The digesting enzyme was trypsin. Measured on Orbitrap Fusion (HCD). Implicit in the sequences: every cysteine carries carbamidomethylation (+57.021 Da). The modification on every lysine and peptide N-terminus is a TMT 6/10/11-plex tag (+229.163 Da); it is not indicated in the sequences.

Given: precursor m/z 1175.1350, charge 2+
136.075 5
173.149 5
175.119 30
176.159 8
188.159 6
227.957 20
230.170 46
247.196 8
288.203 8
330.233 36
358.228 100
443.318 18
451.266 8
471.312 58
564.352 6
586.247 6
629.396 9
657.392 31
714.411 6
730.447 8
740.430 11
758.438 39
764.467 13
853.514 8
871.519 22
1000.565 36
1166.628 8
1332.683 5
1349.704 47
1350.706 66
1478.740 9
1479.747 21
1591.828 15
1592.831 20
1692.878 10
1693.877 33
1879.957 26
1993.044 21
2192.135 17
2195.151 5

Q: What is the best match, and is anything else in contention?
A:
1) QLWTLEPSNTGESIIYLR (99%)

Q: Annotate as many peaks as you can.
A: y(1) 175.119, y(2) 288.203, y(3) 451.266, y(4) 564.352, y(6) 764.467, y(12) 1349.704, y(13) 1478.740, y(14) 1591.828, y(15) 1692.878, b(1) 358.228, b(2) 471.312, b(3) 657.392, b(4) 758.438, b(5) 871.519, b(6) 1000.565, y(12)-NH3 1332.683, b(4)-H2O 740.430, b(5)-H2O 853.514, a(1) 330.233, a(2) 443.318, a(3) 629.396, a(4) 730.447, precursor-NH3++ 1166.628, internal PSNTGE 586.247, immonium Y 136.075, cleaved tag 230.170, y(12) 13C 1350.706, y(14) 13C 1592.831

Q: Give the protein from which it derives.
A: Protein singed (sn, Q24524), residues 57 to 74.

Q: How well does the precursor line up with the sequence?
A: Against the calculated m/z of 1175.1362, the error is -1.0 ppm.